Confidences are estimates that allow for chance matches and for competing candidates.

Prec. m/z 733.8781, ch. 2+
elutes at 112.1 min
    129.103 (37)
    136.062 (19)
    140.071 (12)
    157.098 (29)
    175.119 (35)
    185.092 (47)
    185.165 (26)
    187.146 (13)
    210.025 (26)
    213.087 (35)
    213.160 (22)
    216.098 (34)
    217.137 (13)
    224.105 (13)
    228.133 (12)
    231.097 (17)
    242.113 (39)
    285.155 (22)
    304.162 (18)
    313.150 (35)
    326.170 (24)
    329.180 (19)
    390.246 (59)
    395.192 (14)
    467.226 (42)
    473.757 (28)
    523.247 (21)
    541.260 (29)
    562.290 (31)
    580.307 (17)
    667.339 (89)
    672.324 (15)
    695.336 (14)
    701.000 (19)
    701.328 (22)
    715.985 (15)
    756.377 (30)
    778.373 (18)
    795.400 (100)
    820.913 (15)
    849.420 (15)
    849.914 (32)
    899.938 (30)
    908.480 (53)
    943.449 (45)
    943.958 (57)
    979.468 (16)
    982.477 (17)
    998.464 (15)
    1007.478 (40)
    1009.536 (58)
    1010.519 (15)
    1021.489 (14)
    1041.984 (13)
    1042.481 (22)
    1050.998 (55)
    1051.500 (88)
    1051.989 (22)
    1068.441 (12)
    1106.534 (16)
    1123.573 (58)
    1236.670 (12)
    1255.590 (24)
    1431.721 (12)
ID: ETLNTLQSLYER
Assignment confidence: 0.99
Formula: C63H103N17O23 | Calculated mass: 1465.7413 Da | Intensity explained: 36% | Bond coverage: 10 of 11 | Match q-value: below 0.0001 | Source protein: DNA topoisomerase 3 (topB, Q99S17) | Species: Staphylococcus aureus
Fragment ions: y1 175.119, b2-H2O 213.087, b2 231.097, y2 304.162, b3-H2O 326.170, int. TLN 329.180, y3 467.226, b5-H2O 541.260, y9²⁺ 562.290, y4 580.307, y5 667.339, y6-NH3 778.373, y6 795.400, y7 908.480, y8 1009.536, y9-NH3 1106.534, y9 1123.573, y10 1236.670

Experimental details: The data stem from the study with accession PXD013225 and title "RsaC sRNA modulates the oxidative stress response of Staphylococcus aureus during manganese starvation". The biological source of the sample is Staphylococcus aureus. Sample details: material: cytoplasmic proteins; method: label-free nanoLC-MS/MS. The peptides result from digestion with trypsin.